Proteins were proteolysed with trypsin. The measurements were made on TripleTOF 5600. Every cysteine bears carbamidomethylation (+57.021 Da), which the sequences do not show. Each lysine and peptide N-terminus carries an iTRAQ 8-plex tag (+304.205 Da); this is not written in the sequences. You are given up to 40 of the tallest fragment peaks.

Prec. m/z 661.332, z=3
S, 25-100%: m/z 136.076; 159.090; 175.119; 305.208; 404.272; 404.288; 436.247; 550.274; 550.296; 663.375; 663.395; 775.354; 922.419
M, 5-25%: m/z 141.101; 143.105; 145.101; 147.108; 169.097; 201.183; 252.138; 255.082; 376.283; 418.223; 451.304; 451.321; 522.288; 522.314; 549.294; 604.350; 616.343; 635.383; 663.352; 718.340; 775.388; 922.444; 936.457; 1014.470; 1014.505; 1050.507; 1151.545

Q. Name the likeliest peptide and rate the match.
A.
  MNIPATQFGNWGWR, probability 99%

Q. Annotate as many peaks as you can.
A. {"y_1": 175.119, "y_3": 418.223, "y_5": 718.340, "y_6": 775.354, "y_7": 922.444, "y_8": 1050.507, "y_9": 1151.545, "b_1": 436.247, "b_2": 550.296, "b_3": 663.375, "a_3": 635.383, "internal PA-CO": 141.101, "internal PA": 169.097, "imm W": 159.090}

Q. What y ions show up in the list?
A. y1, y3, y5, y6, y7, y8 and y9.

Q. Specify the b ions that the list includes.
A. b1, b2 and b3.

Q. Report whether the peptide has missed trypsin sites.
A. Zero missed sites.

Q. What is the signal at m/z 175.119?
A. The m/z 175.119 peak is y_1, meaning the last residue (R), charge 1+.